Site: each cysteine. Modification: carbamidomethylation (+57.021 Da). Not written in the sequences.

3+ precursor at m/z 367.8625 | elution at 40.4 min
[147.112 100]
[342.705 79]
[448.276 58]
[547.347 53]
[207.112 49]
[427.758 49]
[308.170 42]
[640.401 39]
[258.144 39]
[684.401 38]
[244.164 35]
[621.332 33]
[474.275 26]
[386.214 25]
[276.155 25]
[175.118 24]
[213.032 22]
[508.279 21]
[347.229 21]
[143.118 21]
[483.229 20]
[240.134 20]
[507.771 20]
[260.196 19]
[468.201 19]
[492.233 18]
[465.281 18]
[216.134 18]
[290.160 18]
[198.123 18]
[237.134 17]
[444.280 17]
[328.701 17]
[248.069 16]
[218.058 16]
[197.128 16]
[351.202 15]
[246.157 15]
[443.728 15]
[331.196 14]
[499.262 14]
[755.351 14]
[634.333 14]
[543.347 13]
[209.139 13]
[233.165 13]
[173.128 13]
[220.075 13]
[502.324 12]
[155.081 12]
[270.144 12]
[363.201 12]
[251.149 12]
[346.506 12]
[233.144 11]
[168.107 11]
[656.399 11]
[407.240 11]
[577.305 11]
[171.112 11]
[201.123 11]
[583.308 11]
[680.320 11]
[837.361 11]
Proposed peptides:
- SCGLHVTSIK (0.99)
Molecular formula: C46H80N14O15S; Theoretical neutral mass: 1100.5648 Da; Explained intensity: 39%; Neutral mass: 1100.566 Da
Explained peaks: y1 147.112, a2 220.075, b2 248.069, y2 260.196, int(GLH) 308.170, y6 2+ 342.705, y3 347.229, int(GLHV) 407.240, y8 2+ 427.758, y4 448.276, int(CGLH) 468.201, y9-NH3 2+ 499.262, y9 2+ 507.771, y5 547.347, y6 684.401, b7 755.351

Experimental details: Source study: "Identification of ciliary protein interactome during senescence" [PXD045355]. organism=Homo sapiens. Digest: trypsin. Acquisition was done on Q Exactive.